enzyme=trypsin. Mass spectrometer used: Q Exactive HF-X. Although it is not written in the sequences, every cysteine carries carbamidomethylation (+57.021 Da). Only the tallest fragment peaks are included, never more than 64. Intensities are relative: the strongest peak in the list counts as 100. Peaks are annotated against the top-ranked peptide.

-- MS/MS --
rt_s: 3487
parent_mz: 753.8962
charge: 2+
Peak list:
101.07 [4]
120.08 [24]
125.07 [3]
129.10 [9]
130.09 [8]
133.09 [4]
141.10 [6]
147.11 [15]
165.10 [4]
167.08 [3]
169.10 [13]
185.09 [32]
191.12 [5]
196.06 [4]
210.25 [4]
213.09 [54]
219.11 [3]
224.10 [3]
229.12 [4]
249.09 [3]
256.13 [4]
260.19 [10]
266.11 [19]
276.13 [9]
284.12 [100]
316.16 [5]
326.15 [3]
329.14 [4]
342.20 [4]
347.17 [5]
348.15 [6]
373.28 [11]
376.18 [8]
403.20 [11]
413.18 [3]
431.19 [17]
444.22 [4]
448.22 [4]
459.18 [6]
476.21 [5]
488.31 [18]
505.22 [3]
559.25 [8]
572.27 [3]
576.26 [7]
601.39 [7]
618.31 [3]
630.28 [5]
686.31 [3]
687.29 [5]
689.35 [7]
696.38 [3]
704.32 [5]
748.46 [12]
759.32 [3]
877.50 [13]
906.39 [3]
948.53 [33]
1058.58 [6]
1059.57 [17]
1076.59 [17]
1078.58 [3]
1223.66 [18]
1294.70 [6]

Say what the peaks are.
147.11 [y1 +K]; 260.19 [y2 +L]; 373.28 [y3 +L]; 488.31 [y4 +D]; 601.39 [y5 +I]; 748.46 [y6 +F]; 877.50 [y7 +E]; 948.53 [y8 +A]; 1076.59 [y9 +Q]; 1223.66 [y10 +F]; 1294.70 [y11 +A]; 696.38 [y12 2+ +P]; 213.09 [b2 +DP]; 284.12 [b3 +A]; 431.19 [b4 +F]; 559.25 [b5 +Q]; 630.28 [b6 +A]; 759.32 [b7 +E]; 906.39 [b8 +F]; 129.10 [y1-H2O]; 130.09 [y1-NH3]; 1058.58 [y9-H2O]; 1059.57 [y9-NH3]; 266.11 [b3-H2O]; 413.18 [b4-H2O]; 185.09 [a2]; 256.13 [a3]; 403.20 [a4]; 141.10 [int PA-CO]; 169.10 [int PA]; 191.12 [int AF-CO]; 219.11 [int AF]; 229.12 [int ID]; 276.13 [int FQ]; 316.16 [int PAF]; 329.14 [int QAE]; 342.20 [int IDL]; 347.17 [int AFQ]; 348.15 [int AEF]; 376.18 [int FID]; 444.22 [int PAFQ]; 476.21 [int FQAE]; 505.22 [int EFID]; 101.07 [imm. Q]; 120.08 [imm. F]

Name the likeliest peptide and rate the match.
  DPAFQAEFIDLLK 0.99